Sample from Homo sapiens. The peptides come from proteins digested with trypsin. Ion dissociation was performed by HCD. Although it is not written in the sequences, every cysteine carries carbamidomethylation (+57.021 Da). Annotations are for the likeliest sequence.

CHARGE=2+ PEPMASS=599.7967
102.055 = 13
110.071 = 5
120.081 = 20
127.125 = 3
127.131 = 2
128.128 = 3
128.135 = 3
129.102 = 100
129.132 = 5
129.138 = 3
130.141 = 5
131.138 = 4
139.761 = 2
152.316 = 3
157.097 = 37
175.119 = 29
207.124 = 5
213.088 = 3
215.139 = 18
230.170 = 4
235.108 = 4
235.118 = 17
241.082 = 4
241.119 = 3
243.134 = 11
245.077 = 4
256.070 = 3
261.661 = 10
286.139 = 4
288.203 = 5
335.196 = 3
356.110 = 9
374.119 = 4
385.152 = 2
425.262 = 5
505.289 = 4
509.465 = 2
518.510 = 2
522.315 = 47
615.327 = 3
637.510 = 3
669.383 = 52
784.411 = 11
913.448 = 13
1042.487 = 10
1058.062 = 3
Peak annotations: y1 175.12; y2 288.20; y3 425.26; y4 522.32; y4 2+ 261.66; y5 669.38; y5 2+ 335.20; y6 784.41; y7 913.45; y8 1042.49; b1 157.10; b2 286.14; y4-NH3 505.29; a1 129.10; int. PH-CO 207.12; int. PH 235.12; int. ED 245.08; int. EED-H2O 356.11; int. EED 374.12; imm E 102.06; imm H 110.07; imm F 120.08
Peptide: (+43.01)-IEEDFPHIR (secure, 99%)
Calculated monoisotopic mass: 1197.5778 Da
Mass error: +0.8 ppm
Bond coverage: 8 of 8
Species: Homo sapiens
Neutral mass: 1197.579 Da
Order taken from the database: none